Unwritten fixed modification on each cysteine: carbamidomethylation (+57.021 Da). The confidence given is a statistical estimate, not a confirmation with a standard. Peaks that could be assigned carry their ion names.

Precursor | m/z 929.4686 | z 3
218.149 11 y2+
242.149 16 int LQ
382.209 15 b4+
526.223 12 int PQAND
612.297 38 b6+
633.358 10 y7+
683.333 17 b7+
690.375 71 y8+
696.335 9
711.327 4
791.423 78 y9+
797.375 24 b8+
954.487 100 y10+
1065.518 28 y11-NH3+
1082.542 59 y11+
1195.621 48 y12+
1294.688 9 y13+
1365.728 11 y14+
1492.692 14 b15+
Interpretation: GQPVTEANPQANDVAVLQYTGGTTGVAK [probable]
Chemical formula: C119H192N34O43
Error: -1.5 ppm
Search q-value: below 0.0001
Taxon: Pseudomonas putida
Measured neutral mass: 2785.384 Da
Order taken from the database: G1-V4, T5-E6, P9-V14, G22-V26, A27-K28

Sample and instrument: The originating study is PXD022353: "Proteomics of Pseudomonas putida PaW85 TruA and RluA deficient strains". Species of origin: Pseudomonas putida KT2440. Recorded for this sample: strain: PaW85 (KT2440 isogenic); material: whole cells; genotype: wild type; medium: M9 glucose + casamino acids; time: mid-log phase. The enzyme used for digestion was trypsin. MS used: LTQ Orbitrap XL.